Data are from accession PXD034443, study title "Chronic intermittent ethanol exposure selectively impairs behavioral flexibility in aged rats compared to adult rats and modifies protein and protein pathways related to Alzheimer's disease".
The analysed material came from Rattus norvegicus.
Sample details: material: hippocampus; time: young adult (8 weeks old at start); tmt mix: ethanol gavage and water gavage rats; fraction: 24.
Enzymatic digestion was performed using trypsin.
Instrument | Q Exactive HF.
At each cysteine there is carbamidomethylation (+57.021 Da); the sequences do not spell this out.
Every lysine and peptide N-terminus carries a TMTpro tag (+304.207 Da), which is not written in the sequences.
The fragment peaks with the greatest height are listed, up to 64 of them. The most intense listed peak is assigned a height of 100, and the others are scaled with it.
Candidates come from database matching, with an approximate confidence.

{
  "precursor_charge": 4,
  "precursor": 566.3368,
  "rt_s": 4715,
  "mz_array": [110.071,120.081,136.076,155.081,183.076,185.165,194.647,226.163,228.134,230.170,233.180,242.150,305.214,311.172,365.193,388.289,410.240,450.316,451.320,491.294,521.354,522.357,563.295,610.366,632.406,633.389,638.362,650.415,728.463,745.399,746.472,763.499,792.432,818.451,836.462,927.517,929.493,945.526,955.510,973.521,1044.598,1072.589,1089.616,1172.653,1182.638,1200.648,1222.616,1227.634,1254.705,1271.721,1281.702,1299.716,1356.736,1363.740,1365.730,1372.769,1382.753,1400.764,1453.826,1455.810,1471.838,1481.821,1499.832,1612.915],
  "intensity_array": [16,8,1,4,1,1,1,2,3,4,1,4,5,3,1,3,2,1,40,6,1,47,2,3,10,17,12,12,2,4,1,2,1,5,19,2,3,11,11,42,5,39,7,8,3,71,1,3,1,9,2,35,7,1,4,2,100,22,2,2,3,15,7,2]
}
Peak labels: y1 +K = 451.320, y1++ = 226.163, y2 +A = 522.357, y3 +Q = 650.415, y4 +L = 763.499, b1 +W = 491.294, b2 +F = 638.362, b4 +PT = 836.462, b5 +H = 973.521, b6 +V = 1072.589, b7 +Q = 1200.648, b8 +V = 1299.716, b9 +T = 1400.764, b10 +V = 1499.832, b11 +L = 1612.915, y3-H2O = 632.406, y3-NH3 = 633.389, y4-NH3 = 746.472, b4-H2O = 818.451, b5-H2O = 955.510, b7-H2O = 1182.638, b8-H2O = 1281.702, b9-H2O = 1382.753, b10-H2O = 1481.821, a2 = 610.366, a5 = 945.526, a6 = 1044.598, a7 = 1172.653, a8 = 1271.721, a9 = 1372.769, a10 = 1471.838, internal-VQ = 228.134, internal-LQ = 242.150, internal-HVQ = 365.193, internal-PTHVQ = 563.295, imm(H) = 110.071, imm(F) = 120.081, intact tag = 305.214
Peptide call: WFPTHVQVTVLQAK
Estimated probability: 0.99
PTMs: only the fixed ones
Bonds covered: 12 of 13
Protein match: Rab11 family-interacting protein 2 (Rab11fip2, A0A8I6A8W0)
Species: Rattus norvegicus
Residues the ladder does not order: P3-T4